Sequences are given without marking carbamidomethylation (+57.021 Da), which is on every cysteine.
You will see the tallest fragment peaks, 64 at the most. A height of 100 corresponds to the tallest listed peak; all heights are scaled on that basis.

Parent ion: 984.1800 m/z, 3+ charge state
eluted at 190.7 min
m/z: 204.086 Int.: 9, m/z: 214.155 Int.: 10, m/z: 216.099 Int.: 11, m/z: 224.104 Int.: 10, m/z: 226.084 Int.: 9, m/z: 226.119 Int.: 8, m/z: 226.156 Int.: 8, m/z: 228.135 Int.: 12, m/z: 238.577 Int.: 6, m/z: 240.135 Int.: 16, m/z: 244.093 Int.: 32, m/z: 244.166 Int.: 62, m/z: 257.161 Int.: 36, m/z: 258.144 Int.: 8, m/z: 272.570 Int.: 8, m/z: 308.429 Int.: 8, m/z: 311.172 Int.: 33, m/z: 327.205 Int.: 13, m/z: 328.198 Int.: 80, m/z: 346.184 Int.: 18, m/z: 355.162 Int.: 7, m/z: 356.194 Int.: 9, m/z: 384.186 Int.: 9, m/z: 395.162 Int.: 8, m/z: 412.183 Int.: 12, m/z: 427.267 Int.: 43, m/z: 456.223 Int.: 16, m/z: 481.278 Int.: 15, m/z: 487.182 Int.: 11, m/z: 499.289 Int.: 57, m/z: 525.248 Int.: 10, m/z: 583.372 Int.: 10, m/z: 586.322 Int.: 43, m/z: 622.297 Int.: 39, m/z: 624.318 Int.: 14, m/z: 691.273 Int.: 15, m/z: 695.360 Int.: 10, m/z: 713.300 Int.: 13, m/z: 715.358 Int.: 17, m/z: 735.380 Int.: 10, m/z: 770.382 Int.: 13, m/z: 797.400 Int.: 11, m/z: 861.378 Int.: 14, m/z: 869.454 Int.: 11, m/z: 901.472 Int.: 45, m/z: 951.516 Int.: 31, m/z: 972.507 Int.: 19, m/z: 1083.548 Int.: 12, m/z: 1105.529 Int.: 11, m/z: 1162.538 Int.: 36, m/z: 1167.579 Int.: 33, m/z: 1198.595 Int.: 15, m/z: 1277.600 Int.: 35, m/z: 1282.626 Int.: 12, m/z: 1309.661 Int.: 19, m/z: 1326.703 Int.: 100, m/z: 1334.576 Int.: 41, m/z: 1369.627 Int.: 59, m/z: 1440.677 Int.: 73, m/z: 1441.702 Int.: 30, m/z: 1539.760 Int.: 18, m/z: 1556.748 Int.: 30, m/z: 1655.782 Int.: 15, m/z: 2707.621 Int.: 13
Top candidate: VR[+0.9840]AVPTWASVQVVDDPGSLASVESPGTPK - 0.90
Modified residues: citrullination on R2
Formula: C130H208N34O44
Calculated mass: 2949.5084 Da
Explained intensity: 51%
Bond coverage: 12 of 28
Taxon: Homo sapiens
Neutral mass: 2949.518 Da
Order not fixed by the main ion series: V1-R2, P5-V13, P16-L19, S21-V22, P25-T27, P28-K29
Peak annotations:
mz,ion
226.156,y_2-H2O
228.135,int VQ
240.135,b_2-NH3
244.166,y_2
257.161,b_2
258.144,int ASV
311.172,b_3-NH3
327.205,y_3-H2O
328.198,b_3
427.267,b_4
456.223,int PTWA
481.278,y_5-H2O
499.289,y_5
586.322,y_6
715.358,y_7
797.400,y_8-NH3
901.472,y_9
951.516,b_9-H2O
972.507,y_10
1309.661,y_14-NH3
1326.703,y_14
1441.702,y_15
1556.748,y_16

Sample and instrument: Organism: Homo sapiens. Conditions of this sample: material: colon mucosa biopsy (sigmoid); clinical group: healthy control; method: nanoLC C18, Q Exactive Plus, positive DDA, label-free. Peptides were generated by digestion with trypsin. Fragment ions were generated by HCD.